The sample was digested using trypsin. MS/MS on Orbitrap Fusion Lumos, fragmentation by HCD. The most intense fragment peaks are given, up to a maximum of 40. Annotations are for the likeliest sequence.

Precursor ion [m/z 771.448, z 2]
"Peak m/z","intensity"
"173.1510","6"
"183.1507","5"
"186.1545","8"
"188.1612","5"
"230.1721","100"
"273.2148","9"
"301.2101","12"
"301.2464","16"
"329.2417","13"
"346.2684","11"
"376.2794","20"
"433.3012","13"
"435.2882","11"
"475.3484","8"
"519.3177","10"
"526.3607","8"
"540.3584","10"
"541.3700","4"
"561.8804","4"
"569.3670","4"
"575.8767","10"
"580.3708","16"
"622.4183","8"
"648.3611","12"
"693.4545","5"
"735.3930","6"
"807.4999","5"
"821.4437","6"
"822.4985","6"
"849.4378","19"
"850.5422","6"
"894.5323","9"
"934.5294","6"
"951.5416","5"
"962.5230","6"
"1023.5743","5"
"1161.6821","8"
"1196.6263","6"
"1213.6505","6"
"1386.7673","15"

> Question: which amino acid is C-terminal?
Residue: lysine (K).

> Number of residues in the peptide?
It has 9 residues.

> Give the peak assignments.
376.28 (y1 +K[TMT6plex]), 433.30 (y2 +G), 580.37 (y3 +F), 693.45 (y4 +I), 807.50 (y5 +N), 894.53 (y6 +S), 1023.57 (y7 +E), 1213.65 (y8 +W[Trp->Kynurenin]), 329.24 (b1 +[TMT6plex]-V), 519.32 (b2 +W[Trp->Kynurenin]), 648.36 (b3 +E), 735.39 (b4 +S), 849.44 (b5 +N), 962.52 (b6 +I), 1196.63 (y8-NH3), 301.25 (a1), 821.44 (a5), 934.53 (a6), 230.17 (intact tag)

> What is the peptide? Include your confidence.
  [TMT6plex]-VW[Trp->Kynurenin]ESNIFGK[TMT6plex] (90%)